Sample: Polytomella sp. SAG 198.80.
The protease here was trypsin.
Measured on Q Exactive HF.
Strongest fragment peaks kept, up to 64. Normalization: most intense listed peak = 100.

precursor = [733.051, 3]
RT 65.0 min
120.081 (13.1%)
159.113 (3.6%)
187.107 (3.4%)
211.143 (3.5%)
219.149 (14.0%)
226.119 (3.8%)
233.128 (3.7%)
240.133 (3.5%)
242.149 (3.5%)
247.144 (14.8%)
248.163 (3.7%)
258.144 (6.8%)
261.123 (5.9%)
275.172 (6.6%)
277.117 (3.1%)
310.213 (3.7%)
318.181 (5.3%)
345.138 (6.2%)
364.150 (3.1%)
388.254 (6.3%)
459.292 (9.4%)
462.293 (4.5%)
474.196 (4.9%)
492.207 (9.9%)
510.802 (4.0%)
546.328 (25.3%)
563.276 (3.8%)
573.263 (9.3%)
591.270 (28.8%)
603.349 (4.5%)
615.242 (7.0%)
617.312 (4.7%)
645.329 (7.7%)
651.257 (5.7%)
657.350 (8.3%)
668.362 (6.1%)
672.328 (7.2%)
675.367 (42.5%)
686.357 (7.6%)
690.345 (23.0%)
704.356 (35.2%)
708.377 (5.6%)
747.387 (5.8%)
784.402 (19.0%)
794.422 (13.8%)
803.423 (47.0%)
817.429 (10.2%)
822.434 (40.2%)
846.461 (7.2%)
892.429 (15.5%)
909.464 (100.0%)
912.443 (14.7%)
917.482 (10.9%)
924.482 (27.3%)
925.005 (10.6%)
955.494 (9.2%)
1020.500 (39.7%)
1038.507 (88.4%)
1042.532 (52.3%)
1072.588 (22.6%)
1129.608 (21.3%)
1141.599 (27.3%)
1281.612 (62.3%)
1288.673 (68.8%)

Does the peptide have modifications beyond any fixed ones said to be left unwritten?
The answer is no.

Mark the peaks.
  120.081 immonium F
  159.113 a2
  187.107 b2
  219.149 FV-CO internal
  226.119 b3-H2O
  242.149 LQ internal
  247.144 FV internal
  258.144 y2-NH3
  275.172 y2
  277.117 FE internal
  318.181 AFV internal
  345.138 SGEA internal
  364.150 ESF internal
  388.254 y3
  459.292 y4
  546.328 y5
  573.263 b6-H2O
  591.270 b6
  657.350 y6-H2O
  672.328 b7-H2O
  675.367 y6
  690.345 b7
  803.423 b8
  822.434 y7
  909.464 y8
  1020.500 y9-H2O
  1038.507 y9
  1288.673 b13

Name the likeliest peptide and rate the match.
- VSGEAFVLLGSVESFESALQK (near certain)